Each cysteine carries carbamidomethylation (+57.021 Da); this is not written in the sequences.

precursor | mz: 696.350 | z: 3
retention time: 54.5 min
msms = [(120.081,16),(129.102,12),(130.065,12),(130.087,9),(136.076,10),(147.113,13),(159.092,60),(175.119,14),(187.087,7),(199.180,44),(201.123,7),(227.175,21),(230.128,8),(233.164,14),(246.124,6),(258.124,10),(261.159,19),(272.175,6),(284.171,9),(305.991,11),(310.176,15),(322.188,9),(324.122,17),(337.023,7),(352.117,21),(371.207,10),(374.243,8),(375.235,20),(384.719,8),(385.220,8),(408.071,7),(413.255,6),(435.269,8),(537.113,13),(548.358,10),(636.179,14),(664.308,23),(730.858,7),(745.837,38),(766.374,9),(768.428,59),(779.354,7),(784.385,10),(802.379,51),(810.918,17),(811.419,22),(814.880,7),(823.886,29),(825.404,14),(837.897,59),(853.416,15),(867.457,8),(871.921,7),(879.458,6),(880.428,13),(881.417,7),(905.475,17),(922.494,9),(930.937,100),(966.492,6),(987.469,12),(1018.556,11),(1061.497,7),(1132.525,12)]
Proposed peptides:
* ILWALYFNMRDSSDISR, high
Modified residues: none; Formula: C94H143N25O27S; Protein match: Rab proteins geranylgeranyltransferase component A 1 (CHM, P24386); Observed mass: 2086.028 Da
Ions assigned:
m/z 120.08: imm. F
m/z 136.08: imm. Y
m/z 159.09: imm. W
m/z 175.12: y1
m/z 199.18: a2
m/z 201.12: IS internal
m/z 227.18: b2
m/z 230.13: WA-CO internal
m/z 258.12: WA internal
m/z 371.21: LWA internal
m/z 375.24: y3
m/z 413.26: b3
m/z 664.31: y11 2+
m/z 745.84: y12 2+
m/z 779.35: y7
m/z 802.38: y13 2+
m/z 837.90: y14 2+
m/z 930.94: y15 2+

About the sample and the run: The sample under study is from Homo sapiens. Digestion: trypsin. Fragmentation mode: HCD.